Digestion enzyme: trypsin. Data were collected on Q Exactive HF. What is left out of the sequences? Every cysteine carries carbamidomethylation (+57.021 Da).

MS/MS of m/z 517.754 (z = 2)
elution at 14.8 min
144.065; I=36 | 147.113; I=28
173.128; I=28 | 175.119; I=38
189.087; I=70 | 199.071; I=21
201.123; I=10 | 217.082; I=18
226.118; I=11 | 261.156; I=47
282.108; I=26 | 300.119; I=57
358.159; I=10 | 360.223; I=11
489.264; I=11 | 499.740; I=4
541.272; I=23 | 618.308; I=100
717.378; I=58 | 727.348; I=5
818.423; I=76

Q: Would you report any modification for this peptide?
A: The answer is no.

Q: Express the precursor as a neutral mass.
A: Using (m/z − 1.00728) × 2, the mass is 1033.493 Da.

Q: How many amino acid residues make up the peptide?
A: 9 residues in total.

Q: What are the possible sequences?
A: {"DTTVEEVNK": "very high"}

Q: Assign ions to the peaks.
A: {"y1": 147.113, "y2": 261.156, "y3": 360.223, "y4": 489.264, "y5": 618.308, "y6": 717.378, "y7": 818.423, "b2": 217.082, "b2-H2O": 199.071, "b3-H2O": 300.119, "a2": 189.087, "internal-TV-CO": 173.128, "internal-TV": 201.123, "internal-VEE": 358.159}

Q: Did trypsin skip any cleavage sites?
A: Missed cleavages: none.

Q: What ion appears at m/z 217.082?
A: m/z 217.082 is assigned as b2, that is, the first 2 residues (DT), charge 1+.

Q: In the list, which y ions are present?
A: y1, y2, y3, y4, y5, y6 and y7.

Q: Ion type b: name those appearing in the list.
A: b2.